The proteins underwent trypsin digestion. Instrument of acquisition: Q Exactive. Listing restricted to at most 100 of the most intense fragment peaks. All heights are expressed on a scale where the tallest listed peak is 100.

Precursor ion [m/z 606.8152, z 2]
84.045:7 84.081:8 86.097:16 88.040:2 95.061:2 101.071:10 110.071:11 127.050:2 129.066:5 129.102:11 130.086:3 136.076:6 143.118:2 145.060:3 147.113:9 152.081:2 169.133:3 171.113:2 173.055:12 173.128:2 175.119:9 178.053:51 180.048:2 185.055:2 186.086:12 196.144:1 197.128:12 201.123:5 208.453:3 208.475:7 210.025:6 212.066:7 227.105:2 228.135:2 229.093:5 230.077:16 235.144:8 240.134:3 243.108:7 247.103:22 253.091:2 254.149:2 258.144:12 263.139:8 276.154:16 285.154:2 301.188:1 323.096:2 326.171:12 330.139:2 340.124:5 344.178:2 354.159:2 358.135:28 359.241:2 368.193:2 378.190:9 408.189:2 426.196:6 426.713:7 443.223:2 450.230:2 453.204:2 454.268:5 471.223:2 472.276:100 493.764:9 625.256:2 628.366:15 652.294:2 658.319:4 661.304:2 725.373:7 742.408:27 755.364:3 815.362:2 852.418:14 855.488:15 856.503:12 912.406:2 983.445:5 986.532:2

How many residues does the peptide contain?
12 residues in total.

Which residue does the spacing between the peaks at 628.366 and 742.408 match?
They sit 114.042 apart, and that matches asparagine (N) (residue mass 114.043).

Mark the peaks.
y1 at 147.113; y2 at 276.154; y4 at 472.276; y6 at 628.366; y7 at 742.408; y8 at 855.488; b2 at 173.055; b3 at 230.077; b4 at 358.135; b5 at 471.223; y1-H2O at 129.102; y1-NH3 at 130.086; y2-H2O at 258.144; y4-H2O at 454.268; b3-H2O at 212.066; b4-H2O at 340.124; b5-H2O at 453.204; b7-NH3 at 625.256; a1 at 88.040; a2 at 145.060; a4 at 330.139; a5 at 443.223; internal VP-CO at 169.133; internal GQ at 186.086; internal VP at 197.128; internal IN at 228.135; internal GGQ at 243.108; internal GVP at 254.149; internal ING at 285.154; internal PVE at 326.171; internal NGVP at 368.193; imm. E-H2O at 84.045; imm. K-NH3 at 84.081; imm. L/I at 86.097; imm. Q at 101.071

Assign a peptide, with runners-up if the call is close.
DGGQINGVPVEK
Assignment confidence: very high
Lower-ranked matches: none

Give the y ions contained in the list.
y1, y2, y4, y6, y7 and y8.

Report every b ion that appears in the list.
b2, b3, b4 and b5.

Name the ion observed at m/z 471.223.
The ion b5 accounts for m/z 471.223: the first 5 residues (DGGQI), charge 1+.